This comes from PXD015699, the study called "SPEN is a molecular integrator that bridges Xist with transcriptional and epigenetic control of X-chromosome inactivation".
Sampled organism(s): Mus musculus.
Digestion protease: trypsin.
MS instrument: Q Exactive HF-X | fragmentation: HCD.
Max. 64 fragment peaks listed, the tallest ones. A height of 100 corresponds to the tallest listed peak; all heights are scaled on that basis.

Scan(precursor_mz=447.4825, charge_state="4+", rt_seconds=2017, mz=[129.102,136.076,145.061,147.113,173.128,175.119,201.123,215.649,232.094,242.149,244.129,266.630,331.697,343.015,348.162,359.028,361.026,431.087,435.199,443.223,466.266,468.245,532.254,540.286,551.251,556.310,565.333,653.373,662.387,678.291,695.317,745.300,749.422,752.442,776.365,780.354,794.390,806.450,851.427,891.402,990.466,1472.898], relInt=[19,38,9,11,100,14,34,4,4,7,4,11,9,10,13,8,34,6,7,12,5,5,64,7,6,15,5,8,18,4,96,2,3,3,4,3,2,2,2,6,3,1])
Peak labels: 129.102 [y1-H2O]; 136.076 [Y immonium]; 147.113 [y1]; 244.129 [b2]; 443.223 [b4]; 468.245 [y4]; 551.251 [y10-NH3^2]; 556.310 [b5]; 776.365 [y7]; 891.402 [y8]; 990.466 [y9]
Suggested sequence: KDQAILQVDGNHGTYK, probability 0.99
Mods: none
Molecular formula: C77H123N23O26
Theoretical neutral mass: 1785.9010 Da
Mass error: -0.0 ppm
Share of listed intensity explained: 20%
Cleavages seen: 8 of 15
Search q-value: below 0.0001
Neutral mass: 1785.901 Da
Probably co-isolated: SGSPVATFK, charge 2, m/z 447.24; its peaks: 145.061 [b2]; 232.094 [b3]; 466.266 [y4]; 565.333 [y5]; 662.387 [y6]; 749.422 [y7]